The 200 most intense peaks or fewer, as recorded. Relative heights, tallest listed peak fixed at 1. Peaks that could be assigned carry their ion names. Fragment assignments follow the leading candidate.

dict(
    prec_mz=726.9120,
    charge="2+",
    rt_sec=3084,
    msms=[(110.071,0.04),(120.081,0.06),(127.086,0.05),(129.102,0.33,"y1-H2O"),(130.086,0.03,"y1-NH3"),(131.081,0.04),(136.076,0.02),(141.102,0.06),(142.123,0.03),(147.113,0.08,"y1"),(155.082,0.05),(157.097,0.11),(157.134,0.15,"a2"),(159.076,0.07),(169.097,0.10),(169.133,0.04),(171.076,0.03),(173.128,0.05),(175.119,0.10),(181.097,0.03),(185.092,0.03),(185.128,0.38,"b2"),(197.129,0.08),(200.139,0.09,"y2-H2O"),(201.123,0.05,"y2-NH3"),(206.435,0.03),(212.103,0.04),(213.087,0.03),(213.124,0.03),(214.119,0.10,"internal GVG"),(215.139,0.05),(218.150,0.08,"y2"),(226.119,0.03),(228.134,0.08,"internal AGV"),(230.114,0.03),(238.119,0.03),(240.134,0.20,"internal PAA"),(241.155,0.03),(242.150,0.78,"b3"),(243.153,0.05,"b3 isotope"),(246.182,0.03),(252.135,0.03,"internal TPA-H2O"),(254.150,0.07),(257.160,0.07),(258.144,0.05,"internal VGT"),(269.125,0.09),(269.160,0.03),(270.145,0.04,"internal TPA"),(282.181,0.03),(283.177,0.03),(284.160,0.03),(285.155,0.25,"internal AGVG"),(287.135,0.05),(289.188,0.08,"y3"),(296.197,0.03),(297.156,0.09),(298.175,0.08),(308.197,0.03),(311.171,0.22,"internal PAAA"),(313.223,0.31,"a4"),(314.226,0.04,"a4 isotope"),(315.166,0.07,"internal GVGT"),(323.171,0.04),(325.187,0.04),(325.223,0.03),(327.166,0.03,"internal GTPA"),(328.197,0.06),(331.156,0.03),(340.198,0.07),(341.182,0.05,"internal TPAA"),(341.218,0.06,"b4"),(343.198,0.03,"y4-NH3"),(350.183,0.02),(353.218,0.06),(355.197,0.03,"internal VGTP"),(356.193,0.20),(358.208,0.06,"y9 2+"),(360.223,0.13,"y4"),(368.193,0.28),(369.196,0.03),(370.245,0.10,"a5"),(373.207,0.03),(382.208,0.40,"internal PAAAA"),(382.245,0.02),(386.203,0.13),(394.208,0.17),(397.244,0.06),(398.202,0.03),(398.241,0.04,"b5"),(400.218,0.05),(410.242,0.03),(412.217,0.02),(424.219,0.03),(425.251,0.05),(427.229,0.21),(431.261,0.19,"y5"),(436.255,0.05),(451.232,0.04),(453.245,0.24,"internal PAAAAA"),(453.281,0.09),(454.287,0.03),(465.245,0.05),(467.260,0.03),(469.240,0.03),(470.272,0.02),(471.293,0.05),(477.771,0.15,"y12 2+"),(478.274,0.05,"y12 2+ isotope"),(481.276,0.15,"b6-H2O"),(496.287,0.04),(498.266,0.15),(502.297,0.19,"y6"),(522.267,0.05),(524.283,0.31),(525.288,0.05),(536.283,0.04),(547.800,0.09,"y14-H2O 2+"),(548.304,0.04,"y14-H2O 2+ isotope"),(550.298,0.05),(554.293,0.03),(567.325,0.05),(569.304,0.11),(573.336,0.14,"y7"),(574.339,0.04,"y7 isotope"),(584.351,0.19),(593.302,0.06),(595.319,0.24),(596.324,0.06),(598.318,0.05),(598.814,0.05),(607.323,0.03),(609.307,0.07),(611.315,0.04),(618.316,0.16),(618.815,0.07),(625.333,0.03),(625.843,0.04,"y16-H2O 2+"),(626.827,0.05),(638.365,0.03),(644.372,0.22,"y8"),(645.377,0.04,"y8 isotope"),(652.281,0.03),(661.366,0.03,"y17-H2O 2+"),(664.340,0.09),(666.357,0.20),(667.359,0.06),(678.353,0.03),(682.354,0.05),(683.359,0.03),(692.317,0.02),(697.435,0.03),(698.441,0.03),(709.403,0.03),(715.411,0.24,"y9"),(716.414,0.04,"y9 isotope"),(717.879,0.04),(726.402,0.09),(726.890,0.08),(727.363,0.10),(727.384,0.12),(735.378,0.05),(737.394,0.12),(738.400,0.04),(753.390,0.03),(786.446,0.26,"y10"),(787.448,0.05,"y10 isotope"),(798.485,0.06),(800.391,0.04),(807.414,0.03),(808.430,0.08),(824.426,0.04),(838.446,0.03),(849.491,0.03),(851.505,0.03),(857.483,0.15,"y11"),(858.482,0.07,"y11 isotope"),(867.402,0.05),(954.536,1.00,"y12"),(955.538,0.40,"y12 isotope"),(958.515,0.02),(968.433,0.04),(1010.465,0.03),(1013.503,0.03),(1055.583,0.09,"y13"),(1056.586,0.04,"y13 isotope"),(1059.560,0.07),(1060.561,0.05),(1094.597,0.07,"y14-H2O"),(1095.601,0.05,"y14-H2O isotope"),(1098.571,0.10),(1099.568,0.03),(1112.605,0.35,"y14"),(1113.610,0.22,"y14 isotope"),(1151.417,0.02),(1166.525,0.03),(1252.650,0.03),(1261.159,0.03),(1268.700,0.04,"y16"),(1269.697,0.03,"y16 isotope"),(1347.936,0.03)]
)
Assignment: IAGVGTPAAAAAAAAAAK (prob. 99%)
Modified residues: none
Elemental formula: C63H109N19O20
Protein's organism: Homo sapiens
Precursor neutral mass: 1451.809 Da
Order not shown by the fragments: I1-A2

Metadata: The sample is from Homo sapiens. Conditions of this sample: clinical group: histologically normal; time: adult; material: pancreas; extract: basic reversed-phase peptide fractionation; method: basic reversed-phase fractionation, LTQ Orbitrap Elite; fraction: 15. The spectra were recorded with HCD fragmentation.